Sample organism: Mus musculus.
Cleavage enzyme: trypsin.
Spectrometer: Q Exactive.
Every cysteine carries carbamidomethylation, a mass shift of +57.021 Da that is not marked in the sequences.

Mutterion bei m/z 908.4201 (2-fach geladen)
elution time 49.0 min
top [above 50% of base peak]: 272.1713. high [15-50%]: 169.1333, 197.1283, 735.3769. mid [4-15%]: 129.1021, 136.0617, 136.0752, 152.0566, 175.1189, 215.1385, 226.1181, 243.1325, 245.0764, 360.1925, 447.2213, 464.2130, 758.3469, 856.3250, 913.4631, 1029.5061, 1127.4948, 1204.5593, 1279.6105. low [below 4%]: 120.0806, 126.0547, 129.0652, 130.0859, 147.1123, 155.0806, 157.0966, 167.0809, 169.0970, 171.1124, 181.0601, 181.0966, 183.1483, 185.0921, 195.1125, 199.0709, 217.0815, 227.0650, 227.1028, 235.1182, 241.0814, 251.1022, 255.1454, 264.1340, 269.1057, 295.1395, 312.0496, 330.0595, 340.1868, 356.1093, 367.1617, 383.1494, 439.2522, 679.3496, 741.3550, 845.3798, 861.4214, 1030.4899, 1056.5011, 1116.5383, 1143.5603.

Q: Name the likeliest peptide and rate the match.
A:
1) LEPVYSPAGS[+79.9663]PPPGDPR (0.98)

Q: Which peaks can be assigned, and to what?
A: 175.1189 y1, 272.1713 y2, 735.3769 y7, 1127.4948 y11, 243.1325 b2, 340.1868 b3, 439.2522 b4, 255.1454 y2-NH3, 861.4214 y9-H3PO4, 1029.5061 y11-H3PO4, 1116.5383 y12-H3PO4, 1279.6105 y13-H3PO4, 215.1385 a2, 129.0652 int(AG), 155.0806 int(PG), 157.0966 int(SP-CO), 167.0809 int(SP-H2O), 169.0970 int(PA), 169.1333 int(PV-CO), 185.0921 int(SP), 195.1125 int(PP), 197.1283 int(PV), 226.1181 int(PAG), 227.1028 int(EP), 251.1022 int(YS), 360.1925 int(PVY), 367.1617 int(PPGD), 447.2213 int(PVYS), 464.2130 int(PPPGD), 136.0752 immonium Y

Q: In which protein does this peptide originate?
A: Ribosomal protein S6 kinase alpha-4 (Rps6ka4, Q9Z2B9), residues 338 to 354.

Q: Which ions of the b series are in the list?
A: b2, b3 and b4.